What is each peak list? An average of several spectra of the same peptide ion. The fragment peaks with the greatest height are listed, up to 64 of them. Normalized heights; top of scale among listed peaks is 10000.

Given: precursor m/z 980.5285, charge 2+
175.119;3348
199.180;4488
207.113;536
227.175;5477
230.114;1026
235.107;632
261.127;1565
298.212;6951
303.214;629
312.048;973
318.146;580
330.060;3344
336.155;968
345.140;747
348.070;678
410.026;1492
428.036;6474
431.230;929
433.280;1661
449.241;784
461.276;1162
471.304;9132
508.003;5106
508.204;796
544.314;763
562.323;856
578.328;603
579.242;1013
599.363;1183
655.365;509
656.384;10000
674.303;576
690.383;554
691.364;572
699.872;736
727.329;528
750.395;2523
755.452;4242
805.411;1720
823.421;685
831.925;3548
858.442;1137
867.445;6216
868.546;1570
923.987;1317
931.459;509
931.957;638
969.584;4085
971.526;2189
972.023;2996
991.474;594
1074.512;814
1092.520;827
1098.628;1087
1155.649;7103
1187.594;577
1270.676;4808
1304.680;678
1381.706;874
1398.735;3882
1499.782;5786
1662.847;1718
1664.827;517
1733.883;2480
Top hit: IIAYTQDGETLVGQPAKR, probability 99%
Modifications: none | Monoisotopic mass: 1959.0425 Da | Matched intensity: 81% | Source protein: Chaperone protein DnaK (dnaK, P0A6Y8) | Location: 39-56 | Protein's organism: Escherichia coli
Annotation:
mz,ion
175.12,y1
303.21,y2
471.30,y4
599.36,y5
656.38,y6
755.45,y7
969.58,y9
1098.63,y10
1155.65,y11
578.33,y11^2
1270.68,y12
1398.74,y13
699.87,y13^2
1499.78,y14
750.40,y14^2
1662.85,y15
831.93,y15^2
1733.88,y16
867.45,y16^2
923.99,y17^2
227.18,b2
298.21,b3
461.28,b4
562.32,b5
690.38,b6
805.41,b7
991.47,b9
1092.52,b10
1304.68,b12
1381.71,y13-17
691.36,y13-17^2
858.44,y16-18^2
544.31,b5-18
1074.51,b10-18
1187.59,b11-18
199.18,a2
433.28,a4
971.53,precursor-18^2
972.02,precursor-17^2
207.11,internal AY-28
230.11,internal TQ
235.11,internal AY
318.15,internal AYT-18
336.16,internal AYT
345.14,internal TQD
449.24,internal IAYT
508.20,internal YTQD

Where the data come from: Taxon: Escherichia coli. Fragmentation mode: HCD.